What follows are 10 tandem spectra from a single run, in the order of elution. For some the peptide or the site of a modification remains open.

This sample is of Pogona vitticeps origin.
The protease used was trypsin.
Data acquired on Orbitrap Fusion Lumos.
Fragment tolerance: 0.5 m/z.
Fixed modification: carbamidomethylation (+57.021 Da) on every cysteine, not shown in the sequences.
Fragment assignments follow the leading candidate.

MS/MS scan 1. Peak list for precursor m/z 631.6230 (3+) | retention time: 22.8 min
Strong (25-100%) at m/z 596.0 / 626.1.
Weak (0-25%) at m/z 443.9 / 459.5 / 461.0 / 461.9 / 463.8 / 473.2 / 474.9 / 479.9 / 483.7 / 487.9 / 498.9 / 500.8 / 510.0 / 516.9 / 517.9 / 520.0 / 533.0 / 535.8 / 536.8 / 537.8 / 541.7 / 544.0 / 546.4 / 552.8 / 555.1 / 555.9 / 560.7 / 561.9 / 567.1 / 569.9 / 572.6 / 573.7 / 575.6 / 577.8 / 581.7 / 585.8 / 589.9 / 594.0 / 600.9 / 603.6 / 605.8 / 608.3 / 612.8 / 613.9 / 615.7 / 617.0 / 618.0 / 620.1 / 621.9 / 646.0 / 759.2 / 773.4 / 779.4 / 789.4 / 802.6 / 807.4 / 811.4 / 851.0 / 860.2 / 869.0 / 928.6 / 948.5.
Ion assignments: 811.4: y9 | 948.5: y10 | 552.8: y11^2+ | 789.4: b8 | 613.9: b12^2+
Possible peptides:
* SGQSSRGERHGSSSGSSSR [0.80]

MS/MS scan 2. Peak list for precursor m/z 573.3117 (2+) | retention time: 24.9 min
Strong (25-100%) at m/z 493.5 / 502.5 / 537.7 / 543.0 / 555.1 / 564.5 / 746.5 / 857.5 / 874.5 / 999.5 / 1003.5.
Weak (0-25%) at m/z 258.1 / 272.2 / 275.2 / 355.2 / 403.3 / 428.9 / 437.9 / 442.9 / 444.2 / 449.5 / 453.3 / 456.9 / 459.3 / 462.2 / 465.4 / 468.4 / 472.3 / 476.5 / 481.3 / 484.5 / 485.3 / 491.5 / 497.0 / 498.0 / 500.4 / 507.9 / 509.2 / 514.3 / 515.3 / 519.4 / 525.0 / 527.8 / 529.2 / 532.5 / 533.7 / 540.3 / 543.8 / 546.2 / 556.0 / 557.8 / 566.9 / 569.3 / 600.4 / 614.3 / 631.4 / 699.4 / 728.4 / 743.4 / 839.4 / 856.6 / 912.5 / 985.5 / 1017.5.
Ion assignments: 403.3: y3 | 631.4: y5 | 874.5: y8 | 437.9: y8^2+ | 272.2: b3 | 444.2: b5 | 515.3: b6 | 743.4: b8 | 564.5: parent-H2O^2+
Possible peptides:
* GTIATADLLDR [0.40]

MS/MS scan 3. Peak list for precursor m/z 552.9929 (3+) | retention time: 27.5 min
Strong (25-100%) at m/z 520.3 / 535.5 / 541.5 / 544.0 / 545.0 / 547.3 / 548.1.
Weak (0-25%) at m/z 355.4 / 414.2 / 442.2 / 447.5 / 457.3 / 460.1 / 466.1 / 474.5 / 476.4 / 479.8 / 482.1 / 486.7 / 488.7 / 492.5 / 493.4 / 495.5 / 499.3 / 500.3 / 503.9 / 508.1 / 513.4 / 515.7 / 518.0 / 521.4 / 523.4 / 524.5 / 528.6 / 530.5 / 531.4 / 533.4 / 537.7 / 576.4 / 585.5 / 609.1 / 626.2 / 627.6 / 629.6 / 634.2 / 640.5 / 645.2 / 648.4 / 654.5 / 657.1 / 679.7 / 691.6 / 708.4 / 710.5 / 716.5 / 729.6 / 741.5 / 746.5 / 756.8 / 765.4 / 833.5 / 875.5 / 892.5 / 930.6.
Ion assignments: no ion series assigned
Possible peptides: no confident match

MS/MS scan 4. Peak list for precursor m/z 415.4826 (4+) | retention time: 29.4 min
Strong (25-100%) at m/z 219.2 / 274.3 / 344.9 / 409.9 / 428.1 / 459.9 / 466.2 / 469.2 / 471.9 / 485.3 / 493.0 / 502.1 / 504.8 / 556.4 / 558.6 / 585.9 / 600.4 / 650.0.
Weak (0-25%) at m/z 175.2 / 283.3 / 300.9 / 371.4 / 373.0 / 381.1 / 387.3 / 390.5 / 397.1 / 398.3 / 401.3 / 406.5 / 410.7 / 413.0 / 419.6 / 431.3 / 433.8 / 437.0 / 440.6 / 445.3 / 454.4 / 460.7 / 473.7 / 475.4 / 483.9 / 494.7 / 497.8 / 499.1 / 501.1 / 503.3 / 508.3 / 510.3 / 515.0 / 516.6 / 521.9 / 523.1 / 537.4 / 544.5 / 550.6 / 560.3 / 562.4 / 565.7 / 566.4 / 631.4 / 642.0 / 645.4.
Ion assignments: no ion series assigned
Possible peptides: no reliable match

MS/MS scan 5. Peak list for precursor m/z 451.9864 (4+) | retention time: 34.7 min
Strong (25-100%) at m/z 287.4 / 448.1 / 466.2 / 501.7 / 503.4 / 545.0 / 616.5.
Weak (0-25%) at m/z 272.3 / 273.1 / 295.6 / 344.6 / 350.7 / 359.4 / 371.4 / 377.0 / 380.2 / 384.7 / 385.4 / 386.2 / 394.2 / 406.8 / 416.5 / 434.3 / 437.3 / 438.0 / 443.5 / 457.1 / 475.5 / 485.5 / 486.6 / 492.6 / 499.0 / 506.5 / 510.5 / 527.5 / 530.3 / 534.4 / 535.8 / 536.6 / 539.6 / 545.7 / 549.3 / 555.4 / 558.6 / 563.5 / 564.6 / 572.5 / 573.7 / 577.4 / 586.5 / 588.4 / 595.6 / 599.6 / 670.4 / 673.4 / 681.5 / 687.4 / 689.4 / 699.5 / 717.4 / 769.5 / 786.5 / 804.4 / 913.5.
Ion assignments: 272.3: y2 | 572.5: y5 | 687.4: y6 | 786.5: y7 | 437.3: y8^2+ | 466.2: y9^2+ | 501.7: y10^2+ | 545.0: y11^2+ | 595.6: y12^2+ | 416.5: b4 | 503.4: b5 | 616.5: b6 | 717.4: b7 | 804.4: b8 | 510.5: b11^2+ | 670.4: y6-NH3 | 485.5: b5-H2O | 699.5: b7-H2O | 588.4: a6 | 486.6: b5-H2O 13C | 573.7: y5 13C
Possible peptides:
* SRTASLTSAGSVDGSRPR [0.99]
Source protein: Protein NDRG4 isoform X1 (NDRG4, A0ABM5EU35)

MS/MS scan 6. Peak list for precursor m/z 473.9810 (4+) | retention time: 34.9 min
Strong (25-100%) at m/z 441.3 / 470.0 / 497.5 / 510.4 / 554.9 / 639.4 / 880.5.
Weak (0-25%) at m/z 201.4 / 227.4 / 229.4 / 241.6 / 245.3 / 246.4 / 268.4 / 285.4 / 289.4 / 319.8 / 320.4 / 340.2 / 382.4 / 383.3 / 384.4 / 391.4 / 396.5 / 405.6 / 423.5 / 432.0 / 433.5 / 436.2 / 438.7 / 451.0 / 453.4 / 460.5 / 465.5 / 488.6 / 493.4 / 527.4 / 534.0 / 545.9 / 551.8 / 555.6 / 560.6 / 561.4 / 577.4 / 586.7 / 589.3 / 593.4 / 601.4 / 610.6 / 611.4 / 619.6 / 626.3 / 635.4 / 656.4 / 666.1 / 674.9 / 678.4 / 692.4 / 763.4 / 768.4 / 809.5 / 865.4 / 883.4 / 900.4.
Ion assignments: 577.4: y5 | 678.4: y6 | 809.5: y7 | 880.5: y8 | 497.5: y9^2+ | 554.9: y10^2+ | 619.6: y11^2+ | 527.4: b5 | 656.4: b6 | 900.4: b8 | 510.4: b5-NH3 | 639.4: b6-NH3 | 768.4: b7-NH3 | 534.0: b10-H2O^2+ | 883.4: y16^2+ or b8-NH3
Possible peptides:
* QRQGGEEDIAMTHGHKV [0.99]

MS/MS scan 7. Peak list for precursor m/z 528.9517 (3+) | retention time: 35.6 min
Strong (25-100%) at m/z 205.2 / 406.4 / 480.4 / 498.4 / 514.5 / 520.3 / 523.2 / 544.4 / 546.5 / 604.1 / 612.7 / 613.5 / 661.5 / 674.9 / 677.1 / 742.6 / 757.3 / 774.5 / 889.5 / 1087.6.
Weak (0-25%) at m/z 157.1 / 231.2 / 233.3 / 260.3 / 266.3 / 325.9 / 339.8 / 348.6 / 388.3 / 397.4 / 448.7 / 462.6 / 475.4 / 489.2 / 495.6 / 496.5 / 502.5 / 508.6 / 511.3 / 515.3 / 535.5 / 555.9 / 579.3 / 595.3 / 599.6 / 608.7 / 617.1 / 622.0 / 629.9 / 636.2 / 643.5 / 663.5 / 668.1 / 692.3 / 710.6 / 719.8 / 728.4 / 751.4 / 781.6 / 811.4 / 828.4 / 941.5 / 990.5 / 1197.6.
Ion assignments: 260.3: y2 | 475.4: y4 | 546.5: y5 | 661.5: y6 | 774.5: y7 | 889.5: y8 | 990.5: y9 | 1087.6: y10 | 544.4: y10^2+ | 677.1: y12^2+ | 742.6: y13^2+ | 233.3: b2 | 498.4: b4 | 595.3: b5 | 811.4: b7 | 406.4: b7^2+ | 520.3: b9^2+ | 555.9: b10^2+ | 1197.6: b11 | 599.6: b11^2+ | 663.5: b12^2+ | 643.5: y6-H2O | 604.1: y11-H2O^2+ | 668.1: y12-H2O^2+ | 397.4: b7-H2O^2+ | 511.3: b9-H2O^2+ | 205.2: a2 | 480.4: b13^3+ or b4-H2O | 523.2: parent-H2O^3+
Possible peptides:
* TMKHPTDLDASKIK [0.99]
Source protein: Creatine kinase U-type, mitochondrial (CKMT1A, A0ABM5EZ09)

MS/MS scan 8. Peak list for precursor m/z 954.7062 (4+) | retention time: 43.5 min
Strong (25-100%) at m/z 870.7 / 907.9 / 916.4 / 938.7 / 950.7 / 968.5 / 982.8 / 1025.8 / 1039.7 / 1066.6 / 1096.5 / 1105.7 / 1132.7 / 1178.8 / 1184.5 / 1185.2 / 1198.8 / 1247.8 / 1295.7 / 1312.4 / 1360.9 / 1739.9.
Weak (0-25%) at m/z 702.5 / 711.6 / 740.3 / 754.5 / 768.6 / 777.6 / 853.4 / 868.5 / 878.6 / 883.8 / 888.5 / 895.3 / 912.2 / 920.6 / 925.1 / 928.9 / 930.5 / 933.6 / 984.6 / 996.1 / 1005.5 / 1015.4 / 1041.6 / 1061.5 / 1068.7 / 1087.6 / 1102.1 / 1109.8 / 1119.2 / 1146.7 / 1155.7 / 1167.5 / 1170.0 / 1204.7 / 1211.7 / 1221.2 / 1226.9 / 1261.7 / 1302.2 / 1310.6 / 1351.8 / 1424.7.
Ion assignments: no ion series assigned
Possible peptides: not identified

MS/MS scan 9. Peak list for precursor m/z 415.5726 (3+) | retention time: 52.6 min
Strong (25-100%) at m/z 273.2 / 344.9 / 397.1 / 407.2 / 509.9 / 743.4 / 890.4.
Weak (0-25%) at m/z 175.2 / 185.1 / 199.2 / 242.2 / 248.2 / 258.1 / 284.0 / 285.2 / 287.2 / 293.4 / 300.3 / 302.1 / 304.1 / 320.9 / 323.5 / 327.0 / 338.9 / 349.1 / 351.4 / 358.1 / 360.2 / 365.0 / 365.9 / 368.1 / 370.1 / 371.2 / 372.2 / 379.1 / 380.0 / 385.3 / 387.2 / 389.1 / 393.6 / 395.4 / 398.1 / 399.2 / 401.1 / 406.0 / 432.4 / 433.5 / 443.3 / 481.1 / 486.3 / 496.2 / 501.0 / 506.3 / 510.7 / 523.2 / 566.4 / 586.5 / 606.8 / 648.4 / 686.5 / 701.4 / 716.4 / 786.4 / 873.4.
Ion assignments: 248.2: y2 | 395.4: y3 | 523.2: y4 | 686.5: y5 | 743.4: y6 | 890.4: y7 | 509.9: y8^2+ | 566.4: y9^2+ | 506.3: y4-NH3 | 199.2: a2
Possible peptides:
* ILKFGYQFTK [0.99]
Source protein: Tropomodulin-2 (LOC110077226, A0A6J0TB30)

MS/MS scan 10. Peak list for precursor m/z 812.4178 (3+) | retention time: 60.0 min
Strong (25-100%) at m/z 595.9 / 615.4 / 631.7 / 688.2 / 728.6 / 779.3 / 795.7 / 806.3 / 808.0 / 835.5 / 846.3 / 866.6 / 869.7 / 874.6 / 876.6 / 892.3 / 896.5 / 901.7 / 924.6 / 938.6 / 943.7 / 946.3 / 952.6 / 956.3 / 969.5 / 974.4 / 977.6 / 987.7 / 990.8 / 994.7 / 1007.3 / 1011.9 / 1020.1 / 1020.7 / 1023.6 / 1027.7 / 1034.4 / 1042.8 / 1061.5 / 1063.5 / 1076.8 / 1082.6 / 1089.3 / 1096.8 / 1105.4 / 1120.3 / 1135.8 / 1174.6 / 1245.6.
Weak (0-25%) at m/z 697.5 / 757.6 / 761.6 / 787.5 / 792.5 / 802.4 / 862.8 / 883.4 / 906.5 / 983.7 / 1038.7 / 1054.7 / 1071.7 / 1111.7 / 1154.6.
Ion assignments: no ion series assigned
Possible peptides: no peptide assigned